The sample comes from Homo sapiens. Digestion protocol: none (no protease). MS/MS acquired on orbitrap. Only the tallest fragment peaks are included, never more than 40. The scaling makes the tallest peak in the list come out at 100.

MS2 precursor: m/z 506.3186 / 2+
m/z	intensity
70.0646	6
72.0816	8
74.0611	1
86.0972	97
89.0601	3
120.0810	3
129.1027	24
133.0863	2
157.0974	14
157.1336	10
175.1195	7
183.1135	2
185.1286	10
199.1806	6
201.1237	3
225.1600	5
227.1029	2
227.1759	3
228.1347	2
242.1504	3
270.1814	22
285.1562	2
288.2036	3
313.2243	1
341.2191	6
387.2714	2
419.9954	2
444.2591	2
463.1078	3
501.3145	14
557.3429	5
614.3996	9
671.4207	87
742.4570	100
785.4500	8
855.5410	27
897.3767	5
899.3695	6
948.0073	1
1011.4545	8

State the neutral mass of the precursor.
The calculation (m/z − 1.00728) × 2 returns 1010.623 Da.

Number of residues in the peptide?
10 residues long.

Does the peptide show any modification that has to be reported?
Nope.

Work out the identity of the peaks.
72.0816 [imm. V], 86.0972 [imm. L/I], 129.1027 [a2], 157.0974 [b2], 157.1336 [int IA-28], 175.1195 [y1], 185.1286 [int IA], 228.1347 [int LN], 242.1504 [int IAG], 270.1814 [b3], 285.1562 [int GLN], 288.2036 [y2], 313.2243 [a4], 341.2191 [b4], 387.2714 [y3], 501.3145 [y4], 614.3996 [y5], 671.4207 [y6], 742.4570 [y7], 855.5410 [y8]

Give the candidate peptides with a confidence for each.
* GVIAGLNVLR (very high)

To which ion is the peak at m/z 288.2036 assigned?
Assignment for m/z 288.2036: y2, i.e. the last 2 residues (LR), charge 1+.